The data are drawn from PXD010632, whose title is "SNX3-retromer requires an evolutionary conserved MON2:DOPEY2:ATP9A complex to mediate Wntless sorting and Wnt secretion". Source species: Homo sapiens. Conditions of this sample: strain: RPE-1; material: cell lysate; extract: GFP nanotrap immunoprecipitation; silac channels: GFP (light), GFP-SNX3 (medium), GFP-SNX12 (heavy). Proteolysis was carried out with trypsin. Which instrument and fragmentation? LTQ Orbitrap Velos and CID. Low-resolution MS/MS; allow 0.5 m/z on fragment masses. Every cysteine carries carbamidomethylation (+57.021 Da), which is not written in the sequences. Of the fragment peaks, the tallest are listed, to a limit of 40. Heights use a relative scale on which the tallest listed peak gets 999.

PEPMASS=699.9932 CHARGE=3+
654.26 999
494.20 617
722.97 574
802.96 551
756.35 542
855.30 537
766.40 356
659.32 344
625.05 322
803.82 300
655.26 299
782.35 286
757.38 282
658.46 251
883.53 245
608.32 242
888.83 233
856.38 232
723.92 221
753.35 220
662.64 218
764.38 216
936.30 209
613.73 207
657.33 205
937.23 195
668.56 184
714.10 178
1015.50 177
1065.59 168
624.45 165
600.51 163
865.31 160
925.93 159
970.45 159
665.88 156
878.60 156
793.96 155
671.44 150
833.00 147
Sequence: HFIMQVVCEATQCPDTR(+6)
Est. probability: 99%
Modifications: a heavy SILAC label on R17 | Precursor mass error: +1.9 ppm | Backbone bonds with an ion: 8 of 16 | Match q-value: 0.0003 | Species: Homo sapiens | Measured neutral mass: 2096.958 Da
Marked peaks:
y4 494.20
y5 654.26
y6 782.35
b5 657.33
b6 756.35
b7 855.30
b8 1015.50
b10^2 608.32
b12^2 722.97
b13^2 802.96
y7-H2O 865.31
b13-H2O^2 793.96
y5+i 655.26
b6+i 757.38
b7+i 856.38